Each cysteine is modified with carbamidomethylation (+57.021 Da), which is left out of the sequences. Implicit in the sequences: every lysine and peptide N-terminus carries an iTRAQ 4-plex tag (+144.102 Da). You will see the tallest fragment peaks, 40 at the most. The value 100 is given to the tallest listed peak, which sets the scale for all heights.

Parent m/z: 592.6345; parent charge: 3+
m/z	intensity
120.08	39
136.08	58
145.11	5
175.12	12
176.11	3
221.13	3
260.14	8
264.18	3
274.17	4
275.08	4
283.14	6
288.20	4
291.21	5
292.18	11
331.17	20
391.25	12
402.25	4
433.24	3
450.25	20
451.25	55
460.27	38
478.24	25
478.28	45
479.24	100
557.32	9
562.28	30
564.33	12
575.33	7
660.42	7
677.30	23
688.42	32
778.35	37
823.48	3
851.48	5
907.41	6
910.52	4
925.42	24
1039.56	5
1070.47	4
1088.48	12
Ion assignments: y1+ 175.12; y2+ 288.20; y3+ 402.25; y4+ 562.28; y5+ 677.30; y6+ 778.35; y7+ 925.42; y8+ 1088.48; b1+ 292.18; b2+ 391.25; b3+ 478.28; b4+ 575.33; b5+ 688.42; b6+ 851.48; y7-H2O+ 907.41; y8-H2O+ 1070.47; b3-H2O+ 460.27; b4-H2O+ 557.32; a1+ 264.18; a5+ 660.42; a6+ 823.48; int CN 275.08; F immonium 120.08; Y immonium 136.08; cleaved tag 145.11
Peptide call: FVSPIYFTDCNLR [0.99]
Modified residues: only the fixed ones | Elemental formula: C79[13C]3H122N19[15N]O22S | Theoretical neutral mass: 1774.8834 Da | Matched intensity: 61% | Cleavages seen: 12 of 12 | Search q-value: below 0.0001 | Protein match: Alpha-mannosidase 2C1 (Man2c1, Q91W89) | Taxon: Mus musculus | Order not shown by the fragments: none

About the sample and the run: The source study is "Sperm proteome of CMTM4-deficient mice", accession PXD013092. Sample source (organism): Mus musculus. Sample conditions: material: sperm; itraq mix: Cmtm4 knockout and wild type. The proteins were cleaved with trypsin. MS instrument: Q Exactive.